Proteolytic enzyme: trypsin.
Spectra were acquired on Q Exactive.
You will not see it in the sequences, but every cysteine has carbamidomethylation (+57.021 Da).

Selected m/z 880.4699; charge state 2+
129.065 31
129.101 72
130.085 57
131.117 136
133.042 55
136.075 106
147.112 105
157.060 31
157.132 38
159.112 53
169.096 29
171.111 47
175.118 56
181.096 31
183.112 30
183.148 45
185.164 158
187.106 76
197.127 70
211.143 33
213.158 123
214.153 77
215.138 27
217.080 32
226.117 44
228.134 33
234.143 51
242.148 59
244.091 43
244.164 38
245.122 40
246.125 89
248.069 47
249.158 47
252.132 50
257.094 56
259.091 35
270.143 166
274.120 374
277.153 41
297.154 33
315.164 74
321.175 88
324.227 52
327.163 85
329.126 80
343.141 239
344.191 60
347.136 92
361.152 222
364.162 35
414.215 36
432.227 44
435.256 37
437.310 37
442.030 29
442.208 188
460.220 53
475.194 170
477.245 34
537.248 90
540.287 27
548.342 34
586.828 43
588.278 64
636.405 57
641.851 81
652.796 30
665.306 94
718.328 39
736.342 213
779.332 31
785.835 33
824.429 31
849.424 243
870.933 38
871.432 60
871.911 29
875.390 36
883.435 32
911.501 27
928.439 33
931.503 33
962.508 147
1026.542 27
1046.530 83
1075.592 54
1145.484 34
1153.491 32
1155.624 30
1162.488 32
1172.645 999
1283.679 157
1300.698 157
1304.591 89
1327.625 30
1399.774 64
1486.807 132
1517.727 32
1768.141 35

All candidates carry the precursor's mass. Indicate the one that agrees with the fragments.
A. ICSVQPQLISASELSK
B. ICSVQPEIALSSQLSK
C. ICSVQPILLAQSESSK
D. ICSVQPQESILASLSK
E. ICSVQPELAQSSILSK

C: ICSVQPILLAQSESSK.

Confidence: 0.99
Labelled peaks: y1+ at 147.112, y2+ at 234.143, y3+ at 321.175, y5+ at 537.248, y6+ at 665.306, y7+ at 736.342, y8+ at 849.424, y9+ at 962.508, y10+ at 1075.592, y11+ at 1172.645, y11++ at 586.828, y12+ at 1300.698, y13+ at 1399.774, y14+ at 1486.807, b2+ at 274.120, b3+ at 361.152, b4+ at 460.220, b5+ at 588.278, b8+ at 911.501, y1-H2O+ at 129.101, y1-NH3+ at 130.085, y7-H2O+ at 718.328, y11-NH3+ at 1155.624, y12-NH3+ at 1283.679, y12-H2O++ at 641.851, b3-H2O+ at 343.141, b4-H2O+ at 442.208, a2+ at 246.125, a4+ at 432.227, int SV-CO at 159.112, int SV-H2O at 169.096, int PI-CO at 183.148, int SV at 187.106, int PI at 211.143, int SE at 217.080, int QP at 226.117, int VQ at 228.134, int CS at 248.069, int SVQ-H2O at 297.154, int SVQ at 315.164, int PIL at 324.227, int CSV-H2O at 329.126, int CSV at 347.136, int PILL at 437.310, int CSVQ at 475.194, int PILLAQ at 636.405, imm. C(cam) at 133.042